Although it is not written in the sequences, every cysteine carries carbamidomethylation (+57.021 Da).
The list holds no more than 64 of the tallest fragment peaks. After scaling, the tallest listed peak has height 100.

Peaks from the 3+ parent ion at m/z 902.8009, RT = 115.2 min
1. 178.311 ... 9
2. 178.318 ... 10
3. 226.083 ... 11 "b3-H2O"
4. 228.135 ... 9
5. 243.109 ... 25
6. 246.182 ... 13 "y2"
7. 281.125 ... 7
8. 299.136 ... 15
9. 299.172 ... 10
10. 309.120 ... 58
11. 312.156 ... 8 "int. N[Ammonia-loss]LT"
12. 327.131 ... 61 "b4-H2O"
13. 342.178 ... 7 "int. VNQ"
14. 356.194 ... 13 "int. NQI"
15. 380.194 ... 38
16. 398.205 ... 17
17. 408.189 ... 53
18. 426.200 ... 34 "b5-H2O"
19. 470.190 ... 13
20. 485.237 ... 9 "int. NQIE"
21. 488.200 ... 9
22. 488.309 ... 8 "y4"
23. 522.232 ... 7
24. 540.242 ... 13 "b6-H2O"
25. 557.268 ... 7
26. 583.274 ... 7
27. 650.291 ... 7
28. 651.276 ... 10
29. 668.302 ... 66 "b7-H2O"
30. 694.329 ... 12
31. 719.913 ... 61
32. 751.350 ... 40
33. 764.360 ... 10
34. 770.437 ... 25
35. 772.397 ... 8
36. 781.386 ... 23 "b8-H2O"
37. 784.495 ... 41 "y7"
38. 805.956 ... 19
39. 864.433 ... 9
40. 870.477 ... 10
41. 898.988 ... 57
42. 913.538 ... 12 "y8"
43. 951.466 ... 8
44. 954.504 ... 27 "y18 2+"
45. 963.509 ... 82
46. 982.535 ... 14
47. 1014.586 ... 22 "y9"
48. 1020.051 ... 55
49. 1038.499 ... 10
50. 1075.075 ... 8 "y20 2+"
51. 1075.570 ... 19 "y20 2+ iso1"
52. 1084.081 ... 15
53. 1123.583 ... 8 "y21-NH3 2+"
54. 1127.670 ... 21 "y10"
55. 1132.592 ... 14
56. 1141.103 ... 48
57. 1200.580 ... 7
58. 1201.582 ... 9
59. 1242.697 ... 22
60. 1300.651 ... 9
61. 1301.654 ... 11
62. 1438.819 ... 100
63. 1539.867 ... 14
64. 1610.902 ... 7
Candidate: ADGTVNQIEGEATPVN[Ammonia-loss]LTEPAKLEVK
How sure: 0.35
Alternatives: something else, probability 0.65

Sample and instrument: The sample analysed here came from Homo sapiens. Experimental condition: method: Orbitrap Fusion Lumos, trypsin digest, EThcD. Proteolysis: trypsin. Tandem mass spectra were obtained by HCD.